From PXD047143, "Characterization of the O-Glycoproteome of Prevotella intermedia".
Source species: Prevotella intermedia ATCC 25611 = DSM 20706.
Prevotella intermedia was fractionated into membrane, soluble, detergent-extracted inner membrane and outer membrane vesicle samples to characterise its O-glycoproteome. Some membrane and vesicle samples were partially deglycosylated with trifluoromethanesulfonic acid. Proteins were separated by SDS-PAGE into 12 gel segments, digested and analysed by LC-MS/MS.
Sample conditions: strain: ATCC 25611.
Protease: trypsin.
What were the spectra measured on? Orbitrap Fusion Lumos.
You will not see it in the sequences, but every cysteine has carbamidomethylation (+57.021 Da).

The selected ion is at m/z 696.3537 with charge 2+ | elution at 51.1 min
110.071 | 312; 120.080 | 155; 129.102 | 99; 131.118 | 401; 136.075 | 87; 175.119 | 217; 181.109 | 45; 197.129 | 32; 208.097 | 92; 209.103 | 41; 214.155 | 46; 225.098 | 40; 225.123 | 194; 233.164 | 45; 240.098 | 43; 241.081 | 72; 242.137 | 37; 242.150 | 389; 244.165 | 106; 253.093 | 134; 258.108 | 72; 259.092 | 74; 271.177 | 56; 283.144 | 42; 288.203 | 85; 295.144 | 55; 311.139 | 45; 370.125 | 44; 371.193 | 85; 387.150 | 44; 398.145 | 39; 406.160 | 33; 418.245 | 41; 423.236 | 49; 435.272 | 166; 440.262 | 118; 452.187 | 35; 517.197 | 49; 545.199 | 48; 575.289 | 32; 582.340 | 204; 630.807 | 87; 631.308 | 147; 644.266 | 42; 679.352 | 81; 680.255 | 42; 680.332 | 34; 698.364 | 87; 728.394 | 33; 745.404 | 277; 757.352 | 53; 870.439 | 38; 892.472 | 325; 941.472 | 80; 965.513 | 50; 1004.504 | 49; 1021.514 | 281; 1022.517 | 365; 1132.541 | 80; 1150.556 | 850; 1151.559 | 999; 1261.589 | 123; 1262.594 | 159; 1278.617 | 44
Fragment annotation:
m/z 175.119: y_1 +R
m/z 288.203: y_2 +L
m/z 435.272: y_3 +F
m/z 582.340: y_4 +F
m/z 745.404: y_5 +Y
m/z 892.472: y_6 +F
m/z 1021.514: y_7 +E
m/z 1150.556: y_8 +E
m/z 1278.617: y_9 +Q
m/z 242.150: b_2 +LQ
m/z 371.193: b_3 +E
m/z 271.177: y_2-NH3
m/z 418.245: y_3-NH3
m/z 1132.541: y_8-H2O
m/z 1261.589: y_9-NH3
m/z 630.807: y_9-H2O^2+
m/z 225.123: b_2-NH3
m/z 214.155: a_2
m/z 240.098: internal QE-H2O
m/z 241.081: internal EE-H2O
m/z 258.108: internal QE
m/z 259.092: internal EE
m/z 283.144: internal FY-CO
m/z 295.144: internal FF
m/z 311.139: internal FY
m/z 387.150: internal QEE
m/z 406.160: internal EEF
m/z 120.080: imm F
m/z 136.075: imm Y
m/z 1151.559: y_8 isotope
m/z 1262.594: y_9-NH3 isotope
Potential peptides:
  LQEEFYFFLR (0.99)
Modifications: none | Calculated mass: 1390.6921 Da | Precursor mass error: +0.5 ppm | Cleavages seen: 9 of 9 | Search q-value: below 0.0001 | Observed mass: 1390.693 Da | Order not fixed by the main ion series: none